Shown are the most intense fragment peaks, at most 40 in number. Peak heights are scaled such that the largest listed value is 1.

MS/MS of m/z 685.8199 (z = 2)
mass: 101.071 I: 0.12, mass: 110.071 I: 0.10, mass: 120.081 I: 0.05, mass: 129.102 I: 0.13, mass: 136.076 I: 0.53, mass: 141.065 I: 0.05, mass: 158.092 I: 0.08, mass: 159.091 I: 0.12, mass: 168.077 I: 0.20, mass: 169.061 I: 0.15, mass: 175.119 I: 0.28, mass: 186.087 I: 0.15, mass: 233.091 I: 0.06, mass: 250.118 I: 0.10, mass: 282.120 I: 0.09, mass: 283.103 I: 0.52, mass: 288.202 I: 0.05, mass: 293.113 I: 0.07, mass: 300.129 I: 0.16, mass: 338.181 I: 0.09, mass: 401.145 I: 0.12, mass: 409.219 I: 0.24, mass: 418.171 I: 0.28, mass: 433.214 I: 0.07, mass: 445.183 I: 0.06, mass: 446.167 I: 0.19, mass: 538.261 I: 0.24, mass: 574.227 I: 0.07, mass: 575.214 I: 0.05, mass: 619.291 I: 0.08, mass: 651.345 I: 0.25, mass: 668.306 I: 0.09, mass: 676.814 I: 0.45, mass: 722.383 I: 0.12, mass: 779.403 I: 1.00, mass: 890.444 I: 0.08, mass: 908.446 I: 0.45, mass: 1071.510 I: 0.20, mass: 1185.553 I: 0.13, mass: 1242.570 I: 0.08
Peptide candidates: {"QGNYEGALEAYR": "confident, 99%"}
Modified residues: none | Calculated monoisotopic mass: 1369.6262 Da | Precursor error: -0.7 ppm | Backbone bonds with an ion: 11 of 11 | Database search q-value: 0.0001 | Measured neutral mass: 1369.625 Da
Explained peaks: 101.071 = a1, 136.076 = imm Y, 158.092 = a2, 168.077 = b2-H2O, 169.061 = b2-NH3, 175.119 = y1, 186.087 = b2, 282.120 = b3-H2O, 283.103 = b3-NH3, 293.113 = YE internal, 300.129 = b3, 338.181 = y2, 409.219 = y3, 445.183 = b4-H2O, 446.167 = b4-NH3, 538.261 = y4, 574.227 = b5-H2O, 575.214 = b5-NH3, 651.345 = y5, 676.814 = prec-H2O++, 722.383 = y6, 779.403 = y7, 890.444 = y8-H2O, 908.446 = y8, 1071.510 = y9, 1185.553 = y10, 1242.570 = y11

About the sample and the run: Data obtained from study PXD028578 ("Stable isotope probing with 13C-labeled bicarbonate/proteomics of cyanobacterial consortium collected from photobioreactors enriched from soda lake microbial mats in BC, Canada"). Sample conditions: organism: cyanobacterial consortium (Candidatus Phormidium alkaliphilum with heterotrophic bacteria); material: cell pellet; treatment: 13C-bicarbonate (2% 13C); setting: stirred photobioreactor, 16:8 h light:dark. The proteins were cleaved with trypsin. Acquired on Q Exactive with HCD.